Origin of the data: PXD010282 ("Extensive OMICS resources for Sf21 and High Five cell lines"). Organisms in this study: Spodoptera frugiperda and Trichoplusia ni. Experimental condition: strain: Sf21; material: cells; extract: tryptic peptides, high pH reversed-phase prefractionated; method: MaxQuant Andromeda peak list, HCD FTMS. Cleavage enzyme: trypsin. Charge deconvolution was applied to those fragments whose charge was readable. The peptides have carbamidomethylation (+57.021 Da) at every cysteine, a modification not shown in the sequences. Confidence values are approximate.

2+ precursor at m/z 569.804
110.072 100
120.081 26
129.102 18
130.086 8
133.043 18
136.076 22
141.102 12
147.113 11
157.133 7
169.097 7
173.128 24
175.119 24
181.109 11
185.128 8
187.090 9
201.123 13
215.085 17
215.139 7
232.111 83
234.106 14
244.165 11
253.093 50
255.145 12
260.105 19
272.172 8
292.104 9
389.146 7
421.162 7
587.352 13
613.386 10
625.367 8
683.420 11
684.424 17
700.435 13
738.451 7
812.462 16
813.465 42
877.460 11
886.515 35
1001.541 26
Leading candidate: HDWLTLTPR - 0.99
Explained intensity: 37%
Bonds covered: 6 of 8
Precursor neutral mass: 1137.593 Da
Order not shown by the fragments: T5-T7
Explained peaks:
110.072 100 imm(H)
120.081 26 ?
129.102 18 ?
130.086 8 ?
133.043 18 ?
136.076 22 ?
141.102 12 ?
147.113 11 ?
157.133 7 ?
169.097 7 ?
173.128 24 ?
175.119 24 y1
181.109 11 ?
185.128 8 ?
187.090 9 ?
201.123 13 ?
215.085 17 ?
215.139 7 ?
232.111 83 ?
234.106 14 ?
244.165 11 ?
253.093 50 b2
255.145 12 y2-NH3
260.105 19 ?
272.172 8 y2
292.104 9 ?
389.146 7 ?
421.162 7 b3-H2O
587.352 13 y5
613.386 10 ?
625.367 8 ?
683.420 11 ?
684.424 17 ?
700.435 13 y6
738.451 7 ?
812.462 16 ?
813.465 42 ?
877.460 11 ?
886.515 35 y7
1001.541 26 y8